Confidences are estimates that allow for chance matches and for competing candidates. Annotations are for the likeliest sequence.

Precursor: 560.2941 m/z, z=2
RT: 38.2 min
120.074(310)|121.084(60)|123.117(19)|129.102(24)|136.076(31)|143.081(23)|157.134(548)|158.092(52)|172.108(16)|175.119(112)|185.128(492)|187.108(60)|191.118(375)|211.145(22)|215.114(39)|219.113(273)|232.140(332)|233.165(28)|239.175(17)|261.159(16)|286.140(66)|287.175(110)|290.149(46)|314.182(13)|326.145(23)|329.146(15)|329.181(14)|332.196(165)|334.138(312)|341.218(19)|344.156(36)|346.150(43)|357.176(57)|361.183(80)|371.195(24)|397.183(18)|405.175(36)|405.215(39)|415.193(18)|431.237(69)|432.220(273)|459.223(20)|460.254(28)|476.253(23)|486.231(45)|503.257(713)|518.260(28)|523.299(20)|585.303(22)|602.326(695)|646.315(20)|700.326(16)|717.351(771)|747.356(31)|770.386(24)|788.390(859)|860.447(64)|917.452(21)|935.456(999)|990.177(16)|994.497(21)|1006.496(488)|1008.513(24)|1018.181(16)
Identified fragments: {"143.08": "int(AA)", "157.13": "a2", "158.09": "y1-NH3", "175.12": "y1", "185.13": "b2", "191.12": "int(AF-CO)", "215.11": "y2-NH3", "219.11": "int(AF)", "232.14": "y2", "286.14": "int(ADV)", "290.15": "int(AFA)", "314.18": "b3-H2O", "329.15": "int(AAEG)", "332.20": "b3", "334.14": "int(FAD)", "344.16": "y3-NH3", "357.18": "int(ADVA)", "361.18": "y3", "371.20": "int(VAAE)", "405.18": "int(AFAD)", "415.19": "y4-NH3", "432.22": "y4", "459.22": "y9-H2O++", "486.23": "y5-NH3", "503.26": "y5", "518.26": "b5", "585.30": "y6-NH3", "602.33": "y6", "700.33": "y7-NH3", "717.35": "y7", "770.39": "y8-H2O", "788.39": "y8", "917.45": "y9-H2O", "935.46": "y9", "1006.50": "y10"}
Rank 1: IAFADVAAEGR
How sure: confident, 99%
Chemical formula: C49H78N14O16
Monoisotopic mass: 1118.5720 Da
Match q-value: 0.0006
Order taken from the database: none

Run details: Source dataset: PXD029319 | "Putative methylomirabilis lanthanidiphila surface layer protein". This one is from Candidatus Methylomirabilis lanthanidiphila. The study asks what gives Methylomirabilis lanthanidiphila its polygonal cell shape and identifies its surface layer (S-layer) protein. S-layer patches were enriched from an anaerobic methane-oxidizing bioreactor enrichment culture by SDS boiling and ultracentrifugation, then digested in solution and analysed by shotgun proteomics, including a check for glycosylation. Sample details: material: enriched S-layer patches from bioreactor enrichment culture; medium: nitrite mineral medium with methane; extract: S-layer enrichment (SDS boiling, ultracentrifugation). The protein sample was treated with trypsin for digestion. Analysis was carried out on Q Exactive.